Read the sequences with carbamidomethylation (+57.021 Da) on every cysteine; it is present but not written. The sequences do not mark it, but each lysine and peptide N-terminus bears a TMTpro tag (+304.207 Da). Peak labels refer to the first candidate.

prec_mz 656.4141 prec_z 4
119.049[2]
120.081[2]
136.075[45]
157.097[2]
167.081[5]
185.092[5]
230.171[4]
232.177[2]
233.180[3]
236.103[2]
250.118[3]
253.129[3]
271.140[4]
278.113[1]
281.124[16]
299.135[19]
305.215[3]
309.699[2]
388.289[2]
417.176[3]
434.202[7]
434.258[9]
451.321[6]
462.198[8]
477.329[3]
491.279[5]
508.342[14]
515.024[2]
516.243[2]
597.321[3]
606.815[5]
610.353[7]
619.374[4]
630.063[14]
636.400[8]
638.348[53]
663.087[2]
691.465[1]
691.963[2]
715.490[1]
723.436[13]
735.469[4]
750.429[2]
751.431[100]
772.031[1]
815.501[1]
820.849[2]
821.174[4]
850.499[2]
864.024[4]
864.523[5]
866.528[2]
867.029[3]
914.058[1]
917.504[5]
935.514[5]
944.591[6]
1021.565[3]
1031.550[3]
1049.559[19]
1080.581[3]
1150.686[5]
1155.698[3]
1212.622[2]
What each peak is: 451.32 -> y1, 508.34 -> y2, 636.40 -> y3, 735.47 -> y4, 850.50 -> y5, 1080.58 -> y7, 715.49 -> b4++, 477.33 -> b4+++, 772.03 -> b5++, 515.02 -> b5+++, 944.59 -> b8++, 630.06 -> b8+++, 663.09 -> b9+++, 619.37 -> y3-NH3, 120.08 -> imm. F, 305.22 -> whole tag
Proposed peptide: KFKLITEDVQGK, 0.99
Modified residues: only the fixed ones; Molecular formula: C96[13C]28H208N20[15N]8O31; Calculated mass: 2621.6262 Da; Cleavages seen: 7 of 11; Precursor neutral mass: 2621.627 Da; Order not shown by the fragments: K1-L4, T6-E7

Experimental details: The sample derives from Homo sapiens. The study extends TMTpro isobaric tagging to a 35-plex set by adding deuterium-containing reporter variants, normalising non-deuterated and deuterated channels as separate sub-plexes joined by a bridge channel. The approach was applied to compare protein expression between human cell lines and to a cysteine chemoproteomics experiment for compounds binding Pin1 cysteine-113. Sample details: material: cells. The protease here was trypsin. How were the ions fragmented? By HCD.